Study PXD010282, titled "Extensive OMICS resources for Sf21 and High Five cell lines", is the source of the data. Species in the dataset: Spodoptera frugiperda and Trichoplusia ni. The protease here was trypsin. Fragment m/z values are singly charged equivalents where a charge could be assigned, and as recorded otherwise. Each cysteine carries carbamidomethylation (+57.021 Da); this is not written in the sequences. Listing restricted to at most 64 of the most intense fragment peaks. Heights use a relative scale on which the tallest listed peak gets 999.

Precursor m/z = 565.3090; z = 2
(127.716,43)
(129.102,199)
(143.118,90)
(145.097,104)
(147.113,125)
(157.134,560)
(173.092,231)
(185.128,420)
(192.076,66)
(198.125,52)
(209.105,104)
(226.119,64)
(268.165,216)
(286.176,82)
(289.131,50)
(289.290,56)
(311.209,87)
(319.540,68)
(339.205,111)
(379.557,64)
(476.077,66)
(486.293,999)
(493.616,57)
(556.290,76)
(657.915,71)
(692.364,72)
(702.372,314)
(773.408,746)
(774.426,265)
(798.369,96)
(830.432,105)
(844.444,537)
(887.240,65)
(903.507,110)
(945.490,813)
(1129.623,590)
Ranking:
1) ALTAATDPLEK	secure
Mods: none
Chemical formula: C49H84N12O18
Mass error: +0.7 ppm
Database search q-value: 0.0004
From protein: Calcyphosin-like protein isoform X1 (LOC113502330, A0A7E5WG38)
Peaks accounted for:
y4+: 486.29
y9+: 945.49
y7+: 773.41
a2+: 157.13
y8+: 844.44
b2+: 185.13
y6+: 702.37
TA internal: 173.09
b3-H2O+: 268.17
y1-H2O+: 129.10
y1+: 147.11
b4-H2O+: 339.21
TA-CO internal: 145.10
b3+: 286.18